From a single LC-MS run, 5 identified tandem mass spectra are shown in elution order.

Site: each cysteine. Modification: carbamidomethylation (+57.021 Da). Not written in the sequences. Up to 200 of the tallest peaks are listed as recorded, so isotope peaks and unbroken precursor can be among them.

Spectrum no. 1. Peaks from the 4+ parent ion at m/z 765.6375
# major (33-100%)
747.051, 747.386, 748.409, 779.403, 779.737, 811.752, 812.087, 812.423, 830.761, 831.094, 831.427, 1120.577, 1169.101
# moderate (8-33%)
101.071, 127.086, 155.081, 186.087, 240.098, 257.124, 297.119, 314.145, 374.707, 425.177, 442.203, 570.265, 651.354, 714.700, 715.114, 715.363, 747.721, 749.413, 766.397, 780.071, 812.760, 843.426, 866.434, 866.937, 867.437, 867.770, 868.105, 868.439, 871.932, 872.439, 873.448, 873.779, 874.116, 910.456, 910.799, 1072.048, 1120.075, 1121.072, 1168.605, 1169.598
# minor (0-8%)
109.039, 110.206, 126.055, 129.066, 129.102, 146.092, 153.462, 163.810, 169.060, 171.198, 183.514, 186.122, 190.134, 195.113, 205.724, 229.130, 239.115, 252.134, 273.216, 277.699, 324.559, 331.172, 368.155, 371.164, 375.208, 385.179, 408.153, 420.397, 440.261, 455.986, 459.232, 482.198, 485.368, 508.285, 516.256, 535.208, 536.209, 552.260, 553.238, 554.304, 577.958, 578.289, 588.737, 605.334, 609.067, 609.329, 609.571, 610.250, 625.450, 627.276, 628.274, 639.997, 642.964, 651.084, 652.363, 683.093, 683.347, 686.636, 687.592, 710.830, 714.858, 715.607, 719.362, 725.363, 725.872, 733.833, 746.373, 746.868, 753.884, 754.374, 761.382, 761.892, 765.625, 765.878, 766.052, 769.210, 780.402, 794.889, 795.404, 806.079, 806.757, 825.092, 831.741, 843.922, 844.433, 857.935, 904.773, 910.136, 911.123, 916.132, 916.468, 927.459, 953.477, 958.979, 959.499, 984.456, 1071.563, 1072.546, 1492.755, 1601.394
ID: GQQQQGPPPPQGKPQGPPQQGGHPPPPQGR
Estimated probability: 99%
Next best: nothing close
Error: -0.8 ppm
Matched intensity: 72%
What each peak is:
* 229.130 = y4++
* 554.304 = y5
* 651.354 = y6
* 748.409 = y7
* 374.707 = y7++
* 725.363 = y14++
* 753.884 = y15++
* 866.434 = y17++
* 577.958 = y17+++
* 714.700 = y21+++
* 1120.075 = y22++
* 747.051 = y22+++
* 1168.605 = y23++
* 779.403 = y23+++
* 811.752 = y24+++
* 830.761 = y25+++
* 873.448 = y26+++
* 916.132 = y27+++
* 719.362 = y28++++
* 186.087 = b2
* 314.145 = b3
* 442.203 = b4
* 570.265 = b5
* 169.060 = b2-NH3
* 297.119 = b3-NH3
* 425.177 = b4-NH3
* 553.238 = b5-NH3
* 610.250 = b6-NH3
* 761.382 = p-NH3++++
* 127.086 = internal GP-CO
* 155.081 = internal GP
* 186.122 = internal GK
* 195.113 = internal PP
* 252.134 = internal GPP
* 257.124 = internal QQ
* 371.164 = internal QQGG
* 385.179 = internal QQQ
* 508.285 = internal PPQGK
* 605.334 = internal PPPQGK
* 101.071 = Q immonium
* 375.208 = y7++ iso1
* 652.363 = y6 iso1
* 747.386 = y22+++ iso1
* 747.721 = y22+++ iso2
* 749.413 = y7 iso1
* 779.737 = y23+++ iso1
* 780.071 = y23+++ iso2
* 780.402 = y23+++ iso3
* 812.087 = y24+++ iso1
* 812.423 = y24+++ iso2
* 812.760 = y24+++ iso3
* 831.094 = y25+++ iso1
* 831.427 = y25+++ iso2
* 866.937 = y17++ iso1
* 867.437 = y17++ iso2
* 873.779 = y26+++ iso1
* 874.116 = y26+++ iso2
* 916.468 = y27+++ iso1
* 1120.577 = y22++ iso1
* 1121.072 = y22++ iso2
* 1169.101 = y23++ iso1
* 1169.598 = y23++ iso2

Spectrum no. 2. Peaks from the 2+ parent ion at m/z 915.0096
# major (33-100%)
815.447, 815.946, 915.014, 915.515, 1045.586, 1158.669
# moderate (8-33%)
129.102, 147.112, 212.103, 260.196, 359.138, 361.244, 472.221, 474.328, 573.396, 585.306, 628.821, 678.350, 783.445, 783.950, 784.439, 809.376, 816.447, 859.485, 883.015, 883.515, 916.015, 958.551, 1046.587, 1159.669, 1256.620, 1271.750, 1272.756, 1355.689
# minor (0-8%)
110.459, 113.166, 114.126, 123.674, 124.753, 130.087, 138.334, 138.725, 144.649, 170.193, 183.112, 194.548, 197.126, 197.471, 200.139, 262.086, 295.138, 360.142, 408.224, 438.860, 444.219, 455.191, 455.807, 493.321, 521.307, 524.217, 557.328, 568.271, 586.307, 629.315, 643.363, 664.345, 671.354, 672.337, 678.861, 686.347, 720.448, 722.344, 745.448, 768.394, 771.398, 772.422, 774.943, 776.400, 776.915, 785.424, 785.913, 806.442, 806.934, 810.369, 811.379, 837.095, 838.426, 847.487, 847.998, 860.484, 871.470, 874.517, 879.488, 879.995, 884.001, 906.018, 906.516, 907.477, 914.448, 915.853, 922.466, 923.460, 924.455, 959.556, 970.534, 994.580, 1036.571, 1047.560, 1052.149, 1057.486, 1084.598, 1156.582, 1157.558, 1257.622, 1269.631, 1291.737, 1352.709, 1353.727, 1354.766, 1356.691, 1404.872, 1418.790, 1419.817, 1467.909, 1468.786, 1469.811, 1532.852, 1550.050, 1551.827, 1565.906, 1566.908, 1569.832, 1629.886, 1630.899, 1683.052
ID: AKPNM[Oxidation]IISVNGDVITIK
Estimated probability: 99%
Next best: nothing close
Error: -4.5 ppm
Matched intensity: 84%
What each peak is:
* 147.112 = y1
* 260.196 = y2
* 361.244 = y3
* 474.328 = y4
* 573.396 = y5
* 745.448 = y7
* 859.485 = y8
* 958.551 = y9
* 1045.586 = y10
* 1158.669 = y11
* 1271.750 = y12
* 1418.790 = y13
* 1532.852 = y14
* 1629.886 = y15
* 815.447 = y15++
* 879.488 = y16++
* 200.139 = b2
* 671.354 = b6
* 871.470 = b8
* 970.534 = b9
* 1256.620 = b12
* 628.821 = b12++
* 1355.689 = b13
* 678.350 = b13++
* 1468.786 = b14
* 1569.832 = b15
* 785.424 = b15++
* 129.102 = y1-H2O
* 130.087 = y1-NH3
* 783.445 = y15-CH4SO++
* 806.442 = y15-H2O++
* 806.934 = y15-NH3++
* 183.112 = b2-NH3
* 1551.827 = b15-H2O
* 776.915 = b15-NH3++
* 643.363 = a6
* 883.015 = p-CH4SO++
* 906.018 = p-H2O++
* 915.014 = p++
* 212.103 = internal PN
* 262.086 = internal NM[Oxidation]
* 359.138 = internal PNM[Oxidation]
* 472.221 = internal PNM[Oxidation]I
* 585.306 = internal PNM[Oxidation]II
* 672.337 = internal PNM[Oxidation]IIS
* 360.142 = internal PNM[Oxidation] iso1
* 586.307 = internal PNM[Oxidation]II iso1
* 783.950 = y15-CH4SO++ iso1
* 815.946 = y15++ iso1
* 816.447 = y15++ iso2
* 860.484 = y8 iso1
* 879.995 = y16++ iso1
* 883.515 = p-CH4SO++ iso1
* 906.516 = p-H2O++ iso1
* 915.515 = p++ iso1
* 916.015 = p++ iso2
* 959.556 = y9 iso1
* 1046.587 = y10 iso1
* 1159.669 = y11 iso1
* 1257.622 = b12 iso1
* 1272.756 = y12 iso1
* 1356.691 = b13 iso1
* 1630.899 = y15 iso1

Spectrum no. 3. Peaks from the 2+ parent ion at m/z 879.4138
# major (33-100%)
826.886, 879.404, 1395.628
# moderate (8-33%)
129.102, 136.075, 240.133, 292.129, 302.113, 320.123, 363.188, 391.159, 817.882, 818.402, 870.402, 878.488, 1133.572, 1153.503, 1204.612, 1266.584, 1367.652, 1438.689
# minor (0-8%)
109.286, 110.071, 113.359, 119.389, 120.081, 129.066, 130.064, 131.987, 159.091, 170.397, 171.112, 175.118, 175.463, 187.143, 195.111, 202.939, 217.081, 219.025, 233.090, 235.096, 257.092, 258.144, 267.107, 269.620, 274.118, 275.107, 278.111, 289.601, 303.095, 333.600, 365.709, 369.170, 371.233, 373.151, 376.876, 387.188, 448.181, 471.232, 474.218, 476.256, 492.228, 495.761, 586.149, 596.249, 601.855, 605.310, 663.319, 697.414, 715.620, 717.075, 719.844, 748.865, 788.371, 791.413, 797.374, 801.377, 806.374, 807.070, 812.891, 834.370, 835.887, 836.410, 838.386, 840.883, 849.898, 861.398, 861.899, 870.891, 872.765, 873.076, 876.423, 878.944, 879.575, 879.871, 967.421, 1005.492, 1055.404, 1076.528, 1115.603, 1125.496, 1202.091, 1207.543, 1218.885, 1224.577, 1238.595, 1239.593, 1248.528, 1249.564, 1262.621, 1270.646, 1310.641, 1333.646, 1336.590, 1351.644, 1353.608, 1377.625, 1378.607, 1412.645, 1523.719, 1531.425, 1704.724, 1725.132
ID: [Acetyl]-NYAGAYREWLEKES
Estimated probability: 99%
Next best: nothing close
Error: +4.2 ppm
Matched intensity: 69%
What each peak is:
* 363.188 = y3
* 492.228 = y4
* 605.310 = y5
* 1076.528 = y8
* 1239.593 = y9
* 1310.641 = y10
* 1367.652 = y11
* 1438.689 = y12
* 719.844 = y12++
* 801.377 = y13++
* 320.123 = b2
* 391.159 = b3
* 448.181 = b4
* 838.386 = b7
* 967.421 = b8
* 1153.503 = b9
* 1266.584 = b10
* 1395.628 = b11
* 1523.719 = b12
* 826.886 = b13++
* 217.081 = y2-H2O
* 474.218 = y4-H2O
* 302.113 = b2-H2O
* 303.095 = b2-NH3
* 373.151 = b3-H2O
* 1249.564 = b10-NH3
* 1377.625 = b11-H2O
* 1378.607 = b11-NH3
* 817.882 = b13-H2O++
* 129.066 = a1
* 292.129 = a2
* 1238.595 = a10
* 870.402 = p-H2O++
* 870.891 = p-NH3++
* 879.404 = p++
* 240.133 = internal EK-H2O
* 258.144 = internal EK
* 387.188 = internal EKE
* 136.075 = Y immonium
* 159.091 = W immonium

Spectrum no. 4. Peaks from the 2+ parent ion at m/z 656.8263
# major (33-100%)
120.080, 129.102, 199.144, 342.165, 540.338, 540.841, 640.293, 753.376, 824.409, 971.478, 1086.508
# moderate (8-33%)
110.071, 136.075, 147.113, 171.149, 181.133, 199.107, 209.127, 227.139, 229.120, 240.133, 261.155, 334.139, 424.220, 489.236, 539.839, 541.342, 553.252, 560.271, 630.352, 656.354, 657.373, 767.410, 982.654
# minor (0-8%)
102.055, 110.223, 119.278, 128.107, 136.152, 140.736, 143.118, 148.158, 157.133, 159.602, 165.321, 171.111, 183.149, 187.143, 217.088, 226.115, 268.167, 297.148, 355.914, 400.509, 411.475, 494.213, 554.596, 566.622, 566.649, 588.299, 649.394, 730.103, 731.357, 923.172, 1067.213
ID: [Acetyl]-ALDFAISEYNK
Estimated probability: 99%
Next best: nothing close
Error: +2.6 ppm
Matched intensity: 61%
What each peak is:
* 147.113 = y1
* 261.155 = y2
* 424.220 = y3
* 640.293 = y5
* 753.376 = y6
* 824.409 = y7
* 971.478 = y8
* 1086.508 = y9
* 227.139 = b2
* 342.165 = b3
* 489.236 = b4
* 560.271 = b5
* 129.102 = y1-H2O
* 209.127 = b2-H2O
* 199.144 = a2
* 229.120 = internal LD
* 334.139 = internal DFA
* 102.055 = E immonium
* 120.080 = F immonium
* 136.075 = Y immonium

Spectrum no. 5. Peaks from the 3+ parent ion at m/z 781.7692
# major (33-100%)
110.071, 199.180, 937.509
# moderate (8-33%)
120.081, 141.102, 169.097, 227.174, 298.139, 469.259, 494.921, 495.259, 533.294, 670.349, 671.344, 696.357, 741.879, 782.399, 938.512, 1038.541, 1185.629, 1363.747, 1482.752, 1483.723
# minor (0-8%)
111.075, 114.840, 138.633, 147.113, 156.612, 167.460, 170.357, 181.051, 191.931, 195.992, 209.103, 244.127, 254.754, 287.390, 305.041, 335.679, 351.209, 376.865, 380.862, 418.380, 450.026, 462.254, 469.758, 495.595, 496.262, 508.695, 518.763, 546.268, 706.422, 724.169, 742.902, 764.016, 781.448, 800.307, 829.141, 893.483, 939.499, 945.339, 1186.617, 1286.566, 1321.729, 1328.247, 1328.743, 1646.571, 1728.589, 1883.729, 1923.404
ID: [Acetyl]-LVTLAAHLPAEFTPAVHASLDK
Estimated probability: 90%
Next best: nothing close
Error: +9.5 ppm
Matched intensity: 53%
What each peak is:
* 147.113 = y1
* 462.254 = y4
* 533.294 = y5
* 670.349 = y6
* 335.679 = y6++
* 937.509 = y9
* 469.259 = y9++
* 1185.629 = y11
* 1482.752 = y14
* 741.879 = y14++
* 244.127 = y2-H2O
* 227.174 = a2
* 141.102 = internal PA-CO
* 169.097 = internal PA
* 209.103 = internal AH
* 298.139 = internal PAE
* 110.071 = H immonium
* 120.081 = F immonium
* 111.075 = H immonium iso1
* 469.758 = y9++ iso1
* 938.512 = y9 iso1

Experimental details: Sample from Homo sapiens. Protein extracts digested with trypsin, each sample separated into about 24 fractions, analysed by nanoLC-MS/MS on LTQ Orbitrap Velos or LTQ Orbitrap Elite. Fragmentation: HCD.